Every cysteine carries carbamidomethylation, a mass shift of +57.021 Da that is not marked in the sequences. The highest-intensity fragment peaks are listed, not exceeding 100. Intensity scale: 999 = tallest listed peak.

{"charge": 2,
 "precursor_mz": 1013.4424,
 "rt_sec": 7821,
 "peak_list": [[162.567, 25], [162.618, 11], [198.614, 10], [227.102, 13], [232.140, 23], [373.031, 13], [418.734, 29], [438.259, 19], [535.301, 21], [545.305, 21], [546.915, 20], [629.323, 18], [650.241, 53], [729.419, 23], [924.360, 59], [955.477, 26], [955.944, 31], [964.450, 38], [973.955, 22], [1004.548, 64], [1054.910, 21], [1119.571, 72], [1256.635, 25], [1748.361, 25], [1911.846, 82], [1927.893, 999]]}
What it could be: {"S[+79.9663]MDELNHDFQALALEGR": "strong"}
Modifications: phosphorylation on S1; Calculated mass: 2024.8663 Da; Explained intensity: 18%; Bond coverage: 6 of 16; Stretches of unproven order: S1-N6, F9-Q10, A11-L12, A13-E15, G16-R17
What each peak is: {"232.140": "y2 +GR", "545.305": "y5 +ALE", "729.419": "y7 +AL", "1004.548": "y9 +FQ", "1119.571": "y10 +D", "1256.635": "y11 +H", "924.360": "b8-H3PO4", "964.450": "p-H3PO4 2+"}

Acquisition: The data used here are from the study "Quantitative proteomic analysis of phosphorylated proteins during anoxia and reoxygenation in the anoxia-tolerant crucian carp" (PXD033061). Sample origin: Carassius carassius. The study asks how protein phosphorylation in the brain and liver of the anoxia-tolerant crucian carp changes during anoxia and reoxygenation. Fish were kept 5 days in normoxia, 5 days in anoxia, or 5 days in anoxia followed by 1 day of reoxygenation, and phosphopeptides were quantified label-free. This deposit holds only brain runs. The sample: material: brain; extract: phosphopeptides (TiO2 enrichment). Enzyme: trypsin. These spectra were measured on Q Exactive.